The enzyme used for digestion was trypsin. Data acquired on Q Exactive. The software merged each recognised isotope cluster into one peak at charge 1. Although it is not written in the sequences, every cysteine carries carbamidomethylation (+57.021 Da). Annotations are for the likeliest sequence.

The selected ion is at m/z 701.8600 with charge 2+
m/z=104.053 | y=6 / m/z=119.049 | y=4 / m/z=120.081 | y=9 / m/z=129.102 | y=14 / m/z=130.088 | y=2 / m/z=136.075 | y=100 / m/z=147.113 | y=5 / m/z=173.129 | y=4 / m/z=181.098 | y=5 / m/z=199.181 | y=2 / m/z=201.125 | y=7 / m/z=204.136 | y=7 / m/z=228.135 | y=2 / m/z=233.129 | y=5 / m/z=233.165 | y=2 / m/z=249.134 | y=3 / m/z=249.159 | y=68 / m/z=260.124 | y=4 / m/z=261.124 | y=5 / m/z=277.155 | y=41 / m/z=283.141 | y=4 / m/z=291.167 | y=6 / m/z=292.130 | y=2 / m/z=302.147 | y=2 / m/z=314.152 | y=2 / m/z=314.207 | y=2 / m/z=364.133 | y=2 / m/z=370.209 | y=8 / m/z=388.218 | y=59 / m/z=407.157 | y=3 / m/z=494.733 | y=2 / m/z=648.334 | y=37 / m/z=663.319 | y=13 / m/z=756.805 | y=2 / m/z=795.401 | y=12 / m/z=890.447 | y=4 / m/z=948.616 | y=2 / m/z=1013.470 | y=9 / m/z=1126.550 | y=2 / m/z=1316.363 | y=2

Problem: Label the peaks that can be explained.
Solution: 147.113 y1 +K, 204.136 y2 +G, 291.167 y3 +S, 388.218 y4 +P, 648.334 y6 +PY, 795.401 y7 +F, 1013.470 y9 +SM, 1126.550 y10 +L, 277.155 b2 +YL, 129.102 y1-18, 130.088 y1-17, 370.209 y4-18, 249.159 a2, 173.129 int. LS-28, 201.125 int. LS, 233.129 int. PY-28, 261.124 int. PY, 314.207 int. LLS, 104.053 imm. M, 120.081 imm. F, 136.075 imm. Y

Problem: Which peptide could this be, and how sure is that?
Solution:
1) YLLSMFPYPSGK | 0.95

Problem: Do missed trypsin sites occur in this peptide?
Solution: No missed sites.

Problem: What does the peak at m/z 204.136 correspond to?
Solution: m/z 204.136 represents y2, namely the last 2 residues (GK), charge 1+.

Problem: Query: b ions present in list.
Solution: b2.

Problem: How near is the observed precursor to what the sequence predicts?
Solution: By calculation the m/z is 701.8574, which means an error of +3.7 ppm.